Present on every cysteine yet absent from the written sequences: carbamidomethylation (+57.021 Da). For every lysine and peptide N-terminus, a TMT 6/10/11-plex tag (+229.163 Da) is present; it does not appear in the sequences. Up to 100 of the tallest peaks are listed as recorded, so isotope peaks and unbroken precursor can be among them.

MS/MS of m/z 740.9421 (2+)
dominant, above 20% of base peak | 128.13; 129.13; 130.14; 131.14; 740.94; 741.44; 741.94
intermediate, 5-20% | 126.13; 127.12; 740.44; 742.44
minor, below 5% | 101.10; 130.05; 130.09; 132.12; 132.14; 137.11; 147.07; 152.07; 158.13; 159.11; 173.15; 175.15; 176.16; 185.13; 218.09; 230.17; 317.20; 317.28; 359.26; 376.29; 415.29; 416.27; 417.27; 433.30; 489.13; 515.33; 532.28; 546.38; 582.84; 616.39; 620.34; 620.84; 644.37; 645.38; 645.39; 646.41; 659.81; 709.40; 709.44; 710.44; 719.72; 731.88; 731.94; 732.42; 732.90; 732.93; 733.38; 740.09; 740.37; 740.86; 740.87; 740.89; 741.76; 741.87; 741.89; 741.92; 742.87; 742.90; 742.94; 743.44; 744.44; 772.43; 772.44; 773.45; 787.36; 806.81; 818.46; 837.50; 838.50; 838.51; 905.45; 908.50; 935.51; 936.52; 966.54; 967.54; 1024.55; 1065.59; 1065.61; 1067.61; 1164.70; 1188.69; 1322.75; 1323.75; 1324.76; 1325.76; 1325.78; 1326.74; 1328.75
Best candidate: SVVEQYLGK
How sure: near certain
Other candidates: nothing close
Elemental formula: C62[13C]8H115N13[15N]2O19 | Matched intensity: 80% | Bond coverage: 7 of 8 | Residues the ladder does not order: G8-K9
Assignments: 126.13 reporter ion, 127.12 reporter ion, 128.13 reporter ion, 129.13 reporter ion, 130.14 reporter ion, 131.14 reporter ion, 132.14 reporter ion 13C, 230.17 whole tag, 317.20 b1, 415.29 y2-H2O, 416.27 b2, 417.27 b2 13C, 433.30 y2, 515.33 b3, 546.38 y3, 582.84 y8++, 616.39 a4, 644.37 b4, 709.44 y4, 710.44 y4 13C, 731.94 precursor-H2O++, 732.42 precursor-NH3++, 732.93 precursor-NH3++ 13C, 740.94 precursor++, 741.44 precursor++ 13C, 744.44 a5, 772.44 b5, 773.45 b5 13C, 837.50 y5, 838.50 y5 13C, 838.51 y5 13C, 935.51 b6, 966.54 y6, 967.54 y6 13C, 1065.61 y7, 1164.70 y8

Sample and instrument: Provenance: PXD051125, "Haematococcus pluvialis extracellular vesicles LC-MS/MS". Recorded for this sample: organism: Haematococcus pluvialis; material: extracellular vesicles from culture medium; treatment: high light (350 µmol/m2/s) and sodium acetate (45 mM) stress; extract: exosome protein extraction kit, tryptic peptides; method: TMT labelling, HPLC fractionation, LC-MS/MS. Digest: trypsin.